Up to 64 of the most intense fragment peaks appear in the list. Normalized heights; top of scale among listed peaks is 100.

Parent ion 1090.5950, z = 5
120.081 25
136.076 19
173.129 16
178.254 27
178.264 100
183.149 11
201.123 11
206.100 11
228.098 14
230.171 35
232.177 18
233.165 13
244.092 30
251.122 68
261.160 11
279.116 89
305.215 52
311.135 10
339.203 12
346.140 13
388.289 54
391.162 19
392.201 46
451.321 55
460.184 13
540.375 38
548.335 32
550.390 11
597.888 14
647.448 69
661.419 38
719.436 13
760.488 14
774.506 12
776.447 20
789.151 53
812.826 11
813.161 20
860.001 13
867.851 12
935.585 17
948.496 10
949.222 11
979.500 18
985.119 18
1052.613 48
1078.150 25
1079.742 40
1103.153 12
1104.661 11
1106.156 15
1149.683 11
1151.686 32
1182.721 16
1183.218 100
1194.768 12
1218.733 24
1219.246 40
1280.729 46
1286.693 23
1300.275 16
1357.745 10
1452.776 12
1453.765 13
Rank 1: MFILDK(+304.21)VEGDTC(+57.02)SLNEFSITGSTYAPIGEVQK(+304.21)DDK(+304.21)PVK(+304.21), high, 90%
PTMs: a TMTpro tag on K6, carbamidomethylation on C12, a TMTpro tag on K32, a TMTpro tag on K35 and a TMTpro tag on K38
Precursor mass error: +7.3 ppm
Matched intensity: 69%
Backbone bonds with an ion: 17 of 37
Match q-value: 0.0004
Species: Mus musculus
Measured neutral mass: 5447.939 Da
Order not shown by the fragments: M1-F2, L4-K6, G9-D10, T11-T23, P26-I27, G28-E29, Q31-D33
Identified fragments:
  120.081 imm. F
  136.076 imm. Y
  173.129 int. SL-CO
  201.123 int. SL
  233.165 int. FI-CO
  244.092 int. NE
  251.122 a2
  261.160 int. FI
  279.116 b2
  305.215 whole tag
  339.203 int. APIG
  391.162 int. NEF
  392.201 b3
  451.321 y1
  540.375 y4²⁺
  548.335 int. DK(+304.21)
  550.390 y2
  597.888 y5²⁺
  647.448 y3
  661.419 int. LDK(+304.21)
  760.488 int. LDK(+304.21)V
  774.506 int. ILDK(+304.21)
  776.447 int. DK(+304.21)VE
  789.151 y13³⁺
  812.826 y14³⁺
  813.161 y14³⁺ 13C
  935.585 y8²⁺
  985.119 y9²⁺
  1052.613 b6
  1078.150 y11²⁺
  1079.742 y4
  1151.686 b7
  1183.218 y13²⁺
  1194.768 y5
  1218.733 y14²⁺
  1280.729 b8
  1300.275 y15²⁺
  1452.776 b10

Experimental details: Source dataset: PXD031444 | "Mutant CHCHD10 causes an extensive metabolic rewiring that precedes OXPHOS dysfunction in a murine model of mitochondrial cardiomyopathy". The sample originates from Mus musculus. Sample conditions: material: heart. Digested with trypsin. Note that the data were acquired on Orbitrap Fusion Lumos with HCD fragmentation.